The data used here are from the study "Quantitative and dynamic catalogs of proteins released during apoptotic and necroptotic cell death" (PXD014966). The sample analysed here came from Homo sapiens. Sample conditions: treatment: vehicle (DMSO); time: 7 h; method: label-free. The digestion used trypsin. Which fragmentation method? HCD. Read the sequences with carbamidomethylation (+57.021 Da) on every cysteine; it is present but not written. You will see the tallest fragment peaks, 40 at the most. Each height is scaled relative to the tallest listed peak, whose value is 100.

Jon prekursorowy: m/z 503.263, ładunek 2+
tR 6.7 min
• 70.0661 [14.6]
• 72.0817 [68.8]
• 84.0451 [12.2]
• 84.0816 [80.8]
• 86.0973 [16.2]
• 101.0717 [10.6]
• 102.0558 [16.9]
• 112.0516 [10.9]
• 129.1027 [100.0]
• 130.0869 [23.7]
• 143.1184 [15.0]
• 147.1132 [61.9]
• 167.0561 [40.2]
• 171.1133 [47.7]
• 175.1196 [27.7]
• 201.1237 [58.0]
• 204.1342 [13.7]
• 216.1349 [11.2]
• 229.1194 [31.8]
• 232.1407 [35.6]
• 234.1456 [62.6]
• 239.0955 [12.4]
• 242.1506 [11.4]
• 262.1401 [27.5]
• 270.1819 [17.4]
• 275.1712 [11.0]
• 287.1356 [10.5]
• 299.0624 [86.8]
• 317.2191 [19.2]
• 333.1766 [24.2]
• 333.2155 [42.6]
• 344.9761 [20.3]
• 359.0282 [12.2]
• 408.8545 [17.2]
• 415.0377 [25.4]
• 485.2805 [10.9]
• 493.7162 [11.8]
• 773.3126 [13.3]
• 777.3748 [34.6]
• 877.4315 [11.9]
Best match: KLQSEDSAK (fairly confident)
Mods: none; Chemical formula: C41H72N12O17; Matched intensity: 33%; Cleavages seen: 2 of 8; From protein: Tyrosine-protein kinase BAZ1B (BAZ1B, Q9UIG0); Taxon: Homo sapiens; Neutral mass: 1004.511 Da; Residues whose order the peaks leave open: L2-A8
Ion assignments: immonium E-H2O 84.0451; immonium K-NH3 84.0816; immonium L/I 86.0973; immonium Q 101.0717; immonium E 102.0558; y_1-H2O 129.1027; y_1-NH3 130.0869; y_1 147.1132; y_2-NH3 201.1237; y_8 877.4315